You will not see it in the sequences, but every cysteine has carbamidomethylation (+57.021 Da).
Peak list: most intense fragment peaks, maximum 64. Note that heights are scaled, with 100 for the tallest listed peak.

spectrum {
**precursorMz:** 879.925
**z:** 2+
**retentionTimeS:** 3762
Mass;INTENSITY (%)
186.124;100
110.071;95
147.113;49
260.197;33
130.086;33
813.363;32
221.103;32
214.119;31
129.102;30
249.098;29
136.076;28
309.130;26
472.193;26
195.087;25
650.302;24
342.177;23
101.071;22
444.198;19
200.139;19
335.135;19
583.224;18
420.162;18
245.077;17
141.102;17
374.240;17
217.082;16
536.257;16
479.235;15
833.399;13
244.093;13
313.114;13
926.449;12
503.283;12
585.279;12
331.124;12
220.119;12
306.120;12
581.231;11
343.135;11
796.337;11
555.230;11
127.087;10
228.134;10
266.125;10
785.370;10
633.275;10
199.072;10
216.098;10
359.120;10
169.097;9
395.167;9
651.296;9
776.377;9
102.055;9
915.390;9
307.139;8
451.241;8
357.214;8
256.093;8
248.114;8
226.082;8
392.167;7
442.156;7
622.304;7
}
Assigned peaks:
147.113 → y_1
260.197 → y_2
374.240 → y_3
503.283 → y_4
776.377 → y_7
833.399 → y_8
214.119 → b_2
342.177 → b_3
479.235 → b_4
536.257 → b_5
650.302 → b_6
813.363 → b_7
926.449 → b_8
129.102 → y_1-H2O
130.086 → y_1-NH3
357.214 → y_3-NH3
633.275 → b_6-NH3
796.337 → b_7-NH3
186.124 → a_2
451.241 → a_4
622.304 → a_6
785.370 → a_7
195.087 → internal HG
199.072 → internal TD-H2O
200.139 → internal VQ-CO
216.098 → internal GGT
217.082 → internal TD
226.082 → internal EN-H2O
228.134 → internal VQ
244.093 → internal EN
245.077 → internal DE
266.125 → internal QH
309.130 → internal HGN
331.124 → internal GGTD
335.135 → internal GNY
359.120 → internal DEN
472.193 → internal HGNY
101.071 → Q immonium
102.055 → E immonium
110.071 → H immonium
136.076 → Y immonium
Candidate: NVQHGNYLGGTDENLK
Reliability: very strong, 99%
Lower-ranked matches: none
Formula: C74H115N23O27; Cleavages seen: 12 of 15; Observed mass: 1757.835 Da; Order not shown by the fragments: N1-V2, G10-D12

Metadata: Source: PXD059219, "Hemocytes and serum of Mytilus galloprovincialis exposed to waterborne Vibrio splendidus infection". Taxon: Mytilus galloprovincialis. Sample conditions: run type: fraction series; material: hemocytes; tmt mix: 5 control and 5 Vibrio splendidus infected pools; fraction: high pH fraction 1. Digested with trypsin. Run on LTQ Orbitrap Elite.